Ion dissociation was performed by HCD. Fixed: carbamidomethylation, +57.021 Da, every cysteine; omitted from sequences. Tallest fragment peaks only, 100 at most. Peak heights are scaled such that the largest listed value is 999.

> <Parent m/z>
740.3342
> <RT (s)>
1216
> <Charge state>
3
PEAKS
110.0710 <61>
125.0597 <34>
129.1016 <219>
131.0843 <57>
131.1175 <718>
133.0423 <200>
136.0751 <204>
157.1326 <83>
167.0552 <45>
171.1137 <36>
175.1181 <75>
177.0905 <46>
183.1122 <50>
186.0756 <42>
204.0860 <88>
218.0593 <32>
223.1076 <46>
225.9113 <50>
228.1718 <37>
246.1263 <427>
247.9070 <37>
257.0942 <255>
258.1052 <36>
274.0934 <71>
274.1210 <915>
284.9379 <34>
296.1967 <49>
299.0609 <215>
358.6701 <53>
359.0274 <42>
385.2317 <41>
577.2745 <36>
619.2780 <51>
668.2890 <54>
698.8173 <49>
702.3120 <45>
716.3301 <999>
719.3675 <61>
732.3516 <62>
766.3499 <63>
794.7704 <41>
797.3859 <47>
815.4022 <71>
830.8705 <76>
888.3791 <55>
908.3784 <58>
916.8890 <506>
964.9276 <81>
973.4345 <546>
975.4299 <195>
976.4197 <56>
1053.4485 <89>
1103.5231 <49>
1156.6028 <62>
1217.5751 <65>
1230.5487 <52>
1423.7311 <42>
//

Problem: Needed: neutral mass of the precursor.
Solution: 2217.981 Da, i.e. (m/z − 1.00728) × 3.

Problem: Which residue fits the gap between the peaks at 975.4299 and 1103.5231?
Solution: For a gap of 128.0932, the match is lysine (K), with residue mass 128.0950.

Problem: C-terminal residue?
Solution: Arginine, written R.

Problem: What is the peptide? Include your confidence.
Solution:
1. LCIGDEQGENKCVPNSNER 99%

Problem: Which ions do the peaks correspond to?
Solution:
mz,ion
175.1181,y1
619.2780,y5
716.3301,y6
358.6701,y6 2+
815.4022,y7
975.4299,y8
1103.5231,y9
1217.5751,y10
702.3120,y12 2+
766.3499,y13 2+
830.8705,y14 2+
888.3791,y15 2+
916.8890,y16 2+
973.4345,y17 2+
1053.4485,y18 2+
274.1210,b2
797.3859,y7-H2O
908.3784,y16-NH3 2+
964.9276,y17-NH3 2+
246.1263,a2
171.1137,internal-IG
133.0423,imm C(cam)

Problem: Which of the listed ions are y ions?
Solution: y1, y5, y6, y7, y8, y9, y10, y12, y13, y14, y15, y16, y17 and y18.

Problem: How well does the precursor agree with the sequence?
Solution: The computed m/z is 740.3320; the error is therefore +2.9 ppm.

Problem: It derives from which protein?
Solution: Lactotransferrin (LTF, P02788), residues 525 to 543.

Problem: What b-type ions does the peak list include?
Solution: b2.